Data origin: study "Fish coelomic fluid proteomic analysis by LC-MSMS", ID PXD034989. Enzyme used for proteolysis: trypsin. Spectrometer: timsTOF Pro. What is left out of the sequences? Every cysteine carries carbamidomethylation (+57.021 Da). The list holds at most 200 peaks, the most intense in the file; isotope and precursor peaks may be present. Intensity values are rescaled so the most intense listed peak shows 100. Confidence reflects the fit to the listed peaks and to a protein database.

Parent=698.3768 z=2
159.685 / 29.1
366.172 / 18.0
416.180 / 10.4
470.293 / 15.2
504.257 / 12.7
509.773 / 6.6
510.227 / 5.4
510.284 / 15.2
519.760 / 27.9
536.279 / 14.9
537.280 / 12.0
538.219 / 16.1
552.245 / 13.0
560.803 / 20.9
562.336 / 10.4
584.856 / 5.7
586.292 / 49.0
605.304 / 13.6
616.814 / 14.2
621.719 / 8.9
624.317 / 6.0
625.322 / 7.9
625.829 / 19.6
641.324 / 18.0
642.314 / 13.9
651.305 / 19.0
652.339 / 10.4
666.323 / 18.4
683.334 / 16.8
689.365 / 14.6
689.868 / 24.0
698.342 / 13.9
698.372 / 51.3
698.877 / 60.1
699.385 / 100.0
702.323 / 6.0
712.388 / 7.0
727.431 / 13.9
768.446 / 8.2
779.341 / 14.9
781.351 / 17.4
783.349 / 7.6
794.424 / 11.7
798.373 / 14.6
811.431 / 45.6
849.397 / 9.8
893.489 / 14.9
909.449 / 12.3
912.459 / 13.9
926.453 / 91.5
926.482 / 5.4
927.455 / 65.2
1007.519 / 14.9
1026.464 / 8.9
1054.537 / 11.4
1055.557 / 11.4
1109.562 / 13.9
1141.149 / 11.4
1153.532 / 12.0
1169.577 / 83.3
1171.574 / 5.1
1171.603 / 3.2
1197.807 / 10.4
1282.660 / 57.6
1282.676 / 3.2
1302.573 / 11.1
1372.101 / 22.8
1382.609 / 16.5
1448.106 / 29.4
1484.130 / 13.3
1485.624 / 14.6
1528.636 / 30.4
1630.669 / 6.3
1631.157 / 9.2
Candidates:
- LIDKDGIHDLEK, 0.99
Chemical formula: C61H102N16O21
Cleavages seen: 9 of 11
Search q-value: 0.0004
Observed mass: 1394.739 Da
Order not fixed by the main ion series: G6-I7, H8-D9
Marked peaks: 470.293 [b4] | 560.803 [b10 2+] | 616.814 [b11-NH3 2+] | 625.322 [b11 2+] | 641.324 [y5] | 689.365 [precursor-H2O 2+] | 689.868 [precursor-NH3 2+] | 698.372 [precursor 2+] | 698.877 [precursor 2+ isotope] | 699.385 [precursor 2+ 2nd isotope] | 811.431 [y7] | 926.453 [y8] | 927.455 [y8 isotope] | 1007.519 [b9] | 1054.537 [y9] | 1169.577 [y10] | 1282.660 [y11]